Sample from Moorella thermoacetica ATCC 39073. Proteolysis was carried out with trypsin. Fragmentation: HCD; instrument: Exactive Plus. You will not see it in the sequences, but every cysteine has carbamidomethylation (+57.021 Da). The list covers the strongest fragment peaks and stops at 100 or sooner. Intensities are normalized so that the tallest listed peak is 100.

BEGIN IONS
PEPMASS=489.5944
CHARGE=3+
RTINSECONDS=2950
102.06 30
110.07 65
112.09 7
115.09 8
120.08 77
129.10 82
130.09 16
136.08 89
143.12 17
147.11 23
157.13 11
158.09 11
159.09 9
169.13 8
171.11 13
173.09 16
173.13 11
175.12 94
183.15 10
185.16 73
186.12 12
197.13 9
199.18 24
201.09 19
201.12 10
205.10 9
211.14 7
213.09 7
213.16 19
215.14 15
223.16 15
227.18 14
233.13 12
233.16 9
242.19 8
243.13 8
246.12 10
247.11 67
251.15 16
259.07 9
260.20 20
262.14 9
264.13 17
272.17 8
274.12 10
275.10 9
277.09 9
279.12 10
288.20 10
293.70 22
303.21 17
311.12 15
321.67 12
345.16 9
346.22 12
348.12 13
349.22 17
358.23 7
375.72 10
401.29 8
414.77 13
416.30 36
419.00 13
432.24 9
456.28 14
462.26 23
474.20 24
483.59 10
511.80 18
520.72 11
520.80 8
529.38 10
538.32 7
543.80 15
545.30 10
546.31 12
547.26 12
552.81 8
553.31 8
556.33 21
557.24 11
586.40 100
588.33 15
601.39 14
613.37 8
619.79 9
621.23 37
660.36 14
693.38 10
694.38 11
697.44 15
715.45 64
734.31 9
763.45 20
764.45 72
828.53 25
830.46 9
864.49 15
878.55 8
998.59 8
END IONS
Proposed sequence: QYAEM(+15.99)IEGILKR
Conf.: near certain
Calculated monoisotopic mass: 1465.7599 Da; Error: +1.0 ppm; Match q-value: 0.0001; Observed mass: 1465.761 Da; Residues the ladder does not order: Q1-Y2, E4-M5
Annotation: 175.12: y1 | 303.21: y2 | 416.30: y3 | 529.38: y4 | 586.40: y5 | 293.70: y5 2+ | 715.45: y6 | 358.23: y6 2+ | 828.53: y7 | 414.77: y7 2+ | 552.81: y9 2+ | 588.33: y10 2+ | 158.09: y1-NH3 | 697.44: y6-H2O | 349.22: y6-H2O 2+ | 543.80: y9-H2O 2+ | 556.33: y10-CH4SO 2+ | 274.12: b2-H2O | 275.10: b2-NH3 | 345.16: b3-H2O | 474.20: b4-H2O | 621.23: b5-H2O | 734.31: b6-H2O | 264.13: a2 | 483.59: prec-H2O 3+ | 348.12: internal AEM(+15.99) | 102.06: Imm-E | 112.09: Imm-R-NH3 | 136.08: Imm-Y | 553.31: y9 2+ M+1